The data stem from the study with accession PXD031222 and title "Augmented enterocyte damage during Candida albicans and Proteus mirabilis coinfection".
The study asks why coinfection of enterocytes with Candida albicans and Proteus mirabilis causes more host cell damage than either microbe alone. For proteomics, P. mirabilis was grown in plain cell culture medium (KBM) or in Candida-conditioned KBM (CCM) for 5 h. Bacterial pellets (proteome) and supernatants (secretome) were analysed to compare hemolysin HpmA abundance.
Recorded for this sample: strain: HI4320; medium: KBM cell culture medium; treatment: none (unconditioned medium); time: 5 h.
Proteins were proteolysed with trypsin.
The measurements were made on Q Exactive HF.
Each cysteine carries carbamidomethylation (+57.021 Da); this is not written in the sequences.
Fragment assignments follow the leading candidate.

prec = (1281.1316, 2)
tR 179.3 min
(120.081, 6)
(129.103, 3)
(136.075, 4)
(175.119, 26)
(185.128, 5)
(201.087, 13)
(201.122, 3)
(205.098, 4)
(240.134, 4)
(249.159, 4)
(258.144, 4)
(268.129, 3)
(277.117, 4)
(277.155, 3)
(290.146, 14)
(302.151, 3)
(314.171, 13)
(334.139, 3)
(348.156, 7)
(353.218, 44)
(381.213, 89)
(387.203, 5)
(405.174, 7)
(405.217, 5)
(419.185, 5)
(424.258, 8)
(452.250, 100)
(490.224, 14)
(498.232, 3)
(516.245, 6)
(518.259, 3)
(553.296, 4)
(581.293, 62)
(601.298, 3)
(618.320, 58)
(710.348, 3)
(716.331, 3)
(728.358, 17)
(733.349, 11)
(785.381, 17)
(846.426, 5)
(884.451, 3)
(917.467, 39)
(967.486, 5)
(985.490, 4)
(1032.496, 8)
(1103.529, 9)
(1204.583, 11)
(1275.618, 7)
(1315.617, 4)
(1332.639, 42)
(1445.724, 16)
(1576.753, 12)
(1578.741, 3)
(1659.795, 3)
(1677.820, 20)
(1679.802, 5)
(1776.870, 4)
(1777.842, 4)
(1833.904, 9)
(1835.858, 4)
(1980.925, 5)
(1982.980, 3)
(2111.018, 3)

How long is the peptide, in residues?
25 residues in total.

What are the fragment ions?
immonium F 120.081; y1 175.119; LA internal 185.128; AE internal 201.087; VT internal 201.122; FG internal 205.098; a3 240.134; GVT internal 258.144; b3 268.129; EF internal 277.117; y2 290.146; MIG internal 302.151; LAE internal 314.171; EFG internal 334.139; AEF internal 348.156; a4 353.218; b4 381.213; AEFG internal 405.174; y3 419.185; a5 424.258; b5 452.250; y4 490.224; a6 553.296; b6 581.293; y5-NH3 601.298; y5 618.320; b7-H2O 710.348; b7 728.358; y6 733.349; b8 785.381; y7 846.426; b9 884.451; y8 917.467; b10-H2O 967.486; b10 985.490; y9 1032.496; y10 1103.529; y11 1204.583; y12 1275.618; y13-NH3 1315.617; y13 1332.639; y14 1445.724; y15 1576.753; y16-H2O 1659.795; y16 1677.820; y17 1776.870; y18 1833.904

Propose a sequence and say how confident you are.
1. (pyro)-QGVLAEFGVTMIGATADAIDKAEDR | near certain, 99%

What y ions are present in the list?
y1, y2, y3, y4, y5, y6, y7, y8, y9, y10, y11, y12, y13, y14, y15, y16, y17 and y18.

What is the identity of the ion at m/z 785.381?
The ion b8 gives the peak at m/z 785.381; it corresponds to the first 8 residues (QGVLAEFG), charge 1+.

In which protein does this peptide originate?
Carbamoyl phosphate synthase large chain (carB, B4F2U1, Proteus mirabilis), residues 105 to 129.